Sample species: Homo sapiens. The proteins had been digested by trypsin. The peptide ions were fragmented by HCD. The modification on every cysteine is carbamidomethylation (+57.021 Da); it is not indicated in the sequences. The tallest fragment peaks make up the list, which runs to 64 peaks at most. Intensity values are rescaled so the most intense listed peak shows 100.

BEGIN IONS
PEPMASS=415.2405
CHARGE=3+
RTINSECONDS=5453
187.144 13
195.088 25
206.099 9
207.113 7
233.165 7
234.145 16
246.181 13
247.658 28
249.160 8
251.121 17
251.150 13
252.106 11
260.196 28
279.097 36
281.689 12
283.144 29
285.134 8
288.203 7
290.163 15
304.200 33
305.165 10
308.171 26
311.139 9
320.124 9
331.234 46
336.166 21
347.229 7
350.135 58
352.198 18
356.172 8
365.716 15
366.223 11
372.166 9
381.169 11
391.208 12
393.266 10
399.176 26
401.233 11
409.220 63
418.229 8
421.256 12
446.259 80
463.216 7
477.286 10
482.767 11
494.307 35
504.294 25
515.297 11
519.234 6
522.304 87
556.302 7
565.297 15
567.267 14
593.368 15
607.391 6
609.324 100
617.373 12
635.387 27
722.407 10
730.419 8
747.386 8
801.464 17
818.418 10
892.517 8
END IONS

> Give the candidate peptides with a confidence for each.
TIHGLIYN[Deamidated]ALK, probability 0.99

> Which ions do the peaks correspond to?
a2 187.14
HG internal 195.09
IH internal 251.15
y2 260.20
YN[Deamidated] internal 279.10
y5++ 305.17
IHG internal 308.17
y3 331.23
YN[Deamidated]A internal 350.14
b3 352.20
b4-H2O 391.21
b4 409.22
IHGL internal 421.26
y4 446.26
IYN[Deamidated]A internal 463.22
a5 494.31
b5-H2O 504.29
b5 522.30
a6 607.39
y5 609.32
b6-H2O 617.37
b6 635.39
y6 722.41
y8 892.52

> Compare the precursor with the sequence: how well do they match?
The m/z should be 415.2397 in theory, so the error is +2.0 ppm.

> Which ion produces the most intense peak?
The identity of the m/z 609.324 peak is y5: the last 5 residues (YNALK), charge 1+.

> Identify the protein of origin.
Serine/threonine-protein phosphatase 2A 56 kDa regulatory subunit delta isoform (PPP2R5D, Q14738), residues 461 to 471 (not unique: other genes encoding it, 1).

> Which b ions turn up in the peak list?
b3, b4, b5 and b6.